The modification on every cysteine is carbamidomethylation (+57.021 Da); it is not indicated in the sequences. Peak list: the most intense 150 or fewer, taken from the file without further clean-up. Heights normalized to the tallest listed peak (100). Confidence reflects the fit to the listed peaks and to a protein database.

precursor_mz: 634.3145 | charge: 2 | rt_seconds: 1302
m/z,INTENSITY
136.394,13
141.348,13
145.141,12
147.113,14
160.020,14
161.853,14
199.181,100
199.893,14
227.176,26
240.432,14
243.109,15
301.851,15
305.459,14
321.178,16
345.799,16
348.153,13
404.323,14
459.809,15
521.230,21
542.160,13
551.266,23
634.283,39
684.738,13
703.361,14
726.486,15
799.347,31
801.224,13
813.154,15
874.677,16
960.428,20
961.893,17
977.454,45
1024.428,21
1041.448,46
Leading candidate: IINQM[+15.9949]TTESSK, 99%
Formula: C51H90N14O21S
Theoretical neutral mass: 1266.6126 Da
Mass error: +1.5 ppm
Cleavages seen: 5 of 10
Protein: Vacuolar protein sorting-associated protein (EHI_012580, C4LTP4)
Neutral mass: 1266.614 Da
Stretches of unproven order: N3-Q4, M5-T6, T7-E8
Matched peaks:
| m/z | ion |
|---|---|
| 147.113 | y1 |
| 199.181 | a2 |
| 227.176 | b2 |
| 243.109 | NQ internal |
| 321.178 | y3 |
| 521.230 | y9²⁺ |
| 551.266 | y5 |
| 799.347 | y7 |
| 977.454 | y9-CH4SO |
| 1024.428 | y9-NH3 |
| 1041.448 | y9 |

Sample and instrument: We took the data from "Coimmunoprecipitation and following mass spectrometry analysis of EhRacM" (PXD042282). The sample is from Entamoeba histolytica HM-1:IMSS. Sample conditions: strain: HM-1:IMSS; material: trophozoites; genotype: HA-EhRacM overexpression; treatment: DSP crosslinking; medium: BIS medium; extract: anti-HA co-immunoprecipitation eluate. The protease used was trypsin. The data come from Orbitrap Fusion Lumos.